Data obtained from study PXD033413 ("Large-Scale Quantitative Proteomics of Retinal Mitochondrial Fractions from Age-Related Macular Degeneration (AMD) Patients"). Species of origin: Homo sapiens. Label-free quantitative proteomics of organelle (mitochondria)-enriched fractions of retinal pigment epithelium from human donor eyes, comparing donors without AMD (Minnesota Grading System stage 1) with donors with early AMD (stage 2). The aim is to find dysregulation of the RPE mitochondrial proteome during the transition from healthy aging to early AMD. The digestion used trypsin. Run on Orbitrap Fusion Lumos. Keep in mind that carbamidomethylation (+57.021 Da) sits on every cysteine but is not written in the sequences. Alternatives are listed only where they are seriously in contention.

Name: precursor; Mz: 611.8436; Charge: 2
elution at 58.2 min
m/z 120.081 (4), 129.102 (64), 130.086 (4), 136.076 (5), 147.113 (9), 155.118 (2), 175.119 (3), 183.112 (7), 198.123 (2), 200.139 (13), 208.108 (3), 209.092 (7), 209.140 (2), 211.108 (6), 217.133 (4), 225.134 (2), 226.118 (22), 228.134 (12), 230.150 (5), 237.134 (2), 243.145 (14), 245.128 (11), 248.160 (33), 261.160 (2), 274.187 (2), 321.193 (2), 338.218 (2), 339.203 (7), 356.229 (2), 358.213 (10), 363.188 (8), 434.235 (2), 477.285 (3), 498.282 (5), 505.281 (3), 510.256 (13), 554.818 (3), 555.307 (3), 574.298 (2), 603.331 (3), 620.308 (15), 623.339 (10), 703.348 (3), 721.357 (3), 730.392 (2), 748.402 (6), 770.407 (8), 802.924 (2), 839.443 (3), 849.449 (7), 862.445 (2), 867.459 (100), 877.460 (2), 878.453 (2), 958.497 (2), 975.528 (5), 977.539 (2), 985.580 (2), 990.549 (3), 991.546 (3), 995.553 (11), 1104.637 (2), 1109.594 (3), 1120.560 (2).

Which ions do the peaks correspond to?
120.081 is imm(F); 129.102 is y1-H2O; 130.086 is y1-NH3; 147.113 is y1; 200.139 is a2; 211.108 is b2-NH3; 217.133 is internal-PF-CO; 228.134 is b2; 230.150 is y2-H2O; 243.145 is internal-NK; 245.128 is internal-PF; 248.160 is y2; 261.160 is internal-FL; 338.218 is b3-H2O; 339.203 is b3-NH3; 356.229 is b3; 358.213 is internal-PFL; 363.188 is y3; 434.235 is y7^2; 498.282 is y8^2; 505.281 is internal-PFLF; 510.256 is y4; 555.307 is y9^2; 603.331 is precursor-NH3^2; 620.308 is internal-PFLFD; 623.339 is y5; 721.357 is internal-PFLFDT; 770.407 is y6; 849.449 is y7-H2O; 867.459 is y7; 958.497 is b8-NH3; 975.528 is b8; 977.539 is y8-H2O; 995.553 is y8; 1109.594 is y9

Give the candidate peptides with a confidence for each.
LNKPFLFDTK 0.99